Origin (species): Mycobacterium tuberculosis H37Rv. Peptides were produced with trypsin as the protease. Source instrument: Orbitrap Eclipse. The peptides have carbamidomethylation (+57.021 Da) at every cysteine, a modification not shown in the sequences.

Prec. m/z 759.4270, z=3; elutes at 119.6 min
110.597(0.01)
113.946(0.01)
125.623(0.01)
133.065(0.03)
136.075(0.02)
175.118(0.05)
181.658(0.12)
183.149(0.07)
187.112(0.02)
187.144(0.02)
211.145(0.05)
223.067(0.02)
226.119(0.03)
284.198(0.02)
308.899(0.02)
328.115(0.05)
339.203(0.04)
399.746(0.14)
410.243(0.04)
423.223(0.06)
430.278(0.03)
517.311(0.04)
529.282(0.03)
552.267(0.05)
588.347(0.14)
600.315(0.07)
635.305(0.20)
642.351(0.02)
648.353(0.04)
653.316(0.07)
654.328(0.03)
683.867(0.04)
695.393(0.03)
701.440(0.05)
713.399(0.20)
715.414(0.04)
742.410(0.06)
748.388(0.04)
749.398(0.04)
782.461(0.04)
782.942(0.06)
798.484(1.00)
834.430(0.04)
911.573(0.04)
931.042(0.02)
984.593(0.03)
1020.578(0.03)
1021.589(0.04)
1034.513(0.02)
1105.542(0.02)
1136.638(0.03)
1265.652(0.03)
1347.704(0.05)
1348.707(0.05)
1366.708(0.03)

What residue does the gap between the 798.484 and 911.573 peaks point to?
The match is leucine or isoleucine (L/I): gap 113.089, residue mass 113.084.

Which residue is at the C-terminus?
R = arginine.

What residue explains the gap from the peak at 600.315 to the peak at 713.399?
The spacing comes out at 113.084. That corresponds to leucine or isoleucine (L/I), residue mass 113.084.

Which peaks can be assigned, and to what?
175.118 y1, 430.278 y4, 588.347 y6, 798.484 y8, 399.746 y8^2, 911.573 y9, 410.243 b4, 600.315 b5, 713.399 b6, 695.393 b6-H2O, 1347.704 b12-H2O, 183.149 LP-CO internal, 211.145 LP internal, 226.119 PQ internal, 339.203 PQL internal, 423.223 PPLD internal, 552.267 PPLDE internal, 653.316 PPLDET internal, 1348.707 b12-H2O+i

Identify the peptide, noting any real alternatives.
APQLW(+3.99)LPPLDETIPLSAALAR
Estimated confidence: probable, 90%

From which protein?
ESX-3 secretion system protein EccC3 (eccC3, P9WNA9), residues 768 to 788.

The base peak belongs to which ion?
At m/z 798.484 the ion is y8, which denotes the last 8 residues (PLSAALAR), charge 1+.

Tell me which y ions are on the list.
y1, y4, y6, y8 and y9.

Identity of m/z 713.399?
m/z 713.399 is labelled b6, which refers to the first 6 residues (APQLWL), charge 1+.